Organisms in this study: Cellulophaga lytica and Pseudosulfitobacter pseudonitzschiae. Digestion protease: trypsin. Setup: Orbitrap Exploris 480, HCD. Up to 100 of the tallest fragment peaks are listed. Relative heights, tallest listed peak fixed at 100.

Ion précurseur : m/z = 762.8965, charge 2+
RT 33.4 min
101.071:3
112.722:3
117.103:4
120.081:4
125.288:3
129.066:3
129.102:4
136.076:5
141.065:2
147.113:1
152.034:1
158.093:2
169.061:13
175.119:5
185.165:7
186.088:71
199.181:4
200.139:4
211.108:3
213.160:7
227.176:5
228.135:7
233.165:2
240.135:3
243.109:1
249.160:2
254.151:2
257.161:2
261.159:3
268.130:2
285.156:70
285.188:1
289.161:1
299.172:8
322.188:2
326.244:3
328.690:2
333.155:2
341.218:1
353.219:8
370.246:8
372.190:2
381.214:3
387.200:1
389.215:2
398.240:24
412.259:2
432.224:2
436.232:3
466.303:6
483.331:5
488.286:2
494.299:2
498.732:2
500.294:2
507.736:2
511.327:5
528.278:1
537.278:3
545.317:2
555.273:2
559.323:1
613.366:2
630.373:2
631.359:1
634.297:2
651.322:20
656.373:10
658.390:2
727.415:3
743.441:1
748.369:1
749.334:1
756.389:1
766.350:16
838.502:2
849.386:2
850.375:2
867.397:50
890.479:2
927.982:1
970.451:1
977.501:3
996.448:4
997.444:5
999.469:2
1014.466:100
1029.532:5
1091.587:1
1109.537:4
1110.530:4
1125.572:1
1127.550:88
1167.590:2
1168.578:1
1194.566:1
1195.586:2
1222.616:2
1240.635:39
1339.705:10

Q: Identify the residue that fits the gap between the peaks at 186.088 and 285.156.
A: It works out to 99.068, which fits valine (V) (residue mass 99.068).

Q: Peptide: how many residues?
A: The peptide is 13 residues long.

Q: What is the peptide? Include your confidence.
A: GQVILFTDNTNFR [near certain, 99%]

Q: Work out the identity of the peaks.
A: 1014.466 is y8; 1127.550 is y9; 186.088 is b2; 285.156 is b3; 867.397 is y7; 1240.635 is y10; 398.240 is b4; 651.322 is y5; 766.350 is y6; 169.061 is b2-NH3; 1339.705 is y11; 370.246 is a4; 228.135 is int(QV); 185.165 is int(VI-CO); 213.160 is int(VI); 997.444 is y8-NH3; 511.327 is b5; 227.176 is int(IL); 483.331 is a5; 175.119 is y1; 996.448 is y8-H2O; 1110.530 is y9-NH3; 199.181 is int(IL-CO); 120.081 is imm F; 1109.537 is y9-H2O; 200.139 is int(QV-CO); 261.159 is int(LF); 326.244 is int(VIL); 537.278 is y4; 381.214 is b4-NH3; 101.071 is imm Q; 436.232 is y3; 658.390 is b6; 322.188 is y2; 494.299 is b5-NH3; 555.273 is y9-H2O(2+); 268.130 is b3-NH3; 257.161 is a3; 849.386 is y7-H2O; 1222.616 is y10-H2O; 233.165 is int(LF-CO); 498.732 is y8-H2O(2+); 158.093 is a2; 507.736 is y8(2+); 850.375 is y7-NH3; 634.297 is y5-NH3; 341.218 is int(QVI)

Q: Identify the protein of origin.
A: Peptidase M14 carboxypeptidase A (Celly_0132, F0RG07, Cellulophaga lytica), residues 806 to 818.

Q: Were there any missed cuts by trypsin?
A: Zero.

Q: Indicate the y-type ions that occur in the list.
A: y1, y2, y3, y4, y5, y6, y7, y8, y9, y10 and y11.